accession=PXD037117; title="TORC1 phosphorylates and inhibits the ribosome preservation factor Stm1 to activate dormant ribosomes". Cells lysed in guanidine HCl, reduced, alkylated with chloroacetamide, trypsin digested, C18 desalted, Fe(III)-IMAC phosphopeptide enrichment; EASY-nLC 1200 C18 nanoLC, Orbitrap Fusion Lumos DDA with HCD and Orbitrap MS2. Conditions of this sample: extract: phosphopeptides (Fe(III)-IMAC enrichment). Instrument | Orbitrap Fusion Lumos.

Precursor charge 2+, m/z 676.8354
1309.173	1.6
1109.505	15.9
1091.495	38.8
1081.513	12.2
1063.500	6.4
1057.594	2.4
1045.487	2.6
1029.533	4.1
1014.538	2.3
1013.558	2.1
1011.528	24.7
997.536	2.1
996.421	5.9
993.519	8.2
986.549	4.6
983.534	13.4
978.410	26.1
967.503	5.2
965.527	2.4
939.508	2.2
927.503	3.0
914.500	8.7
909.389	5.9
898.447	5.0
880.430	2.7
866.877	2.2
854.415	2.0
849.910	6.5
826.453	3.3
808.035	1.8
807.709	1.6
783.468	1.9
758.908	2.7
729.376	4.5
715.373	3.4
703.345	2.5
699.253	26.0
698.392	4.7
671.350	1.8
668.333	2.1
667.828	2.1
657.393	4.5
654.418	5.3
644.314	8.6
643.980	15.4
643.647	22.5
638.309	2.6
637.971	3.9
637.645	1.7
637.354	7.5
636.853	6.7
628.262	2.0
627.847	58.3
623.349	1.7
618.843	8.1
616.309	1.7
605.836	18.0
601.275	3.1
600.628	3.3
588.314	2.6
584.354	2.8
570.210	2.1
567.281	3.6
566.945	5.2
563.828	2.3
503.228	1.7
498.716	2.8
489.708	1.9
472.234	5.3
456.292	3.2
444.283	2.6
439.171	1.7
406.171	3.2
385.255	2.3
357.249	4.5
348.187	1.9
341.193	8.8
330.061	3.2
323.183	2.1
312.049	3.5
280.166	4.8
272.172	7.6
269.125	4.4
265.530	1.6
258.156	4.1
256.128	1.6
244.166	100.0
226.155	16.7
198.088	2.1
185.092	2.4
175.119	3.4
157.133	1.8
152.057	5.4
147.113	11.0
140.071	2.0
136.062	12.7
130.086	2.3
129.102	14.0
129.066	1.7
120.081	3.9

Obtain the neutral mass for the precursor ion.
Applying (m/z − 1.00728) × 2 yields 1351.656 Da.

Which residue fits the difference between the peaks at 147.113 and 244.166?
The spacing comes out at 97.053. That corresponds to proline (P), residue mass 97.053.

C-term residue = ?
Lysine, i.e. K.

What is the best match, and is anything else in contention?
1. RTT(ph)MEPLSIPK - 0.90
2. RT(ph)TMEPLSIPK - 0.05

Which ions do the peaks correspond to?
y(1)-H2O at 129.102, y(1)-NH3 at 130.086, y(1) at 147.113, y(2)-H2O at 226.155, y(2) at 244.166, b(2) at 258.156, b(3)-H3PO4 at 341.193, y(3) at 357.249, b(3) at 439.171, y(4) at 444.283, b(4)-H3PO4 at 472.234, b(8)-H2O 2+ at 489.708, b(8) 2+ at 498.716, b(4) at 570.210, b(5)-H3PO4 at 601.275, precursor-H3PO4 2+ at 627.847, y(6) at 654.418, precursor-H2O 2+ at 667.828, precursor-H2O 2+ isotope at 668.333, b(5) at 699.253, y(7) at 783.468, b(8)-H3PO4 at 898.447, b(7) at 909.389, y(8) at 914.500, b(8)-H2O at 978.410, b(8) at 996.421, y(9)-H3PO4 at 997.536, b(9)-H3PO4 at 1011.528, a(9) at 1081.513, b(9)-H2O at 1091.495, b(9) at 1109.505

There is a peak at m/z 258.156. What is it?
Ion b(2) is the peak at m/z 258.156: the first 2 residues (RT), charge 1+.

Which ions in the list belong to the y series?
y1, y2, y3, y4, y6, y7 and y8.

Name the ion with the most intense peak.
The ion observed at m/z 244.166 is y(2). It represents the last 2 residues (PK), charge 1+.

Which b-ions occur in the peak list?
b2, b3, b4, b5, b7, b8 and b9.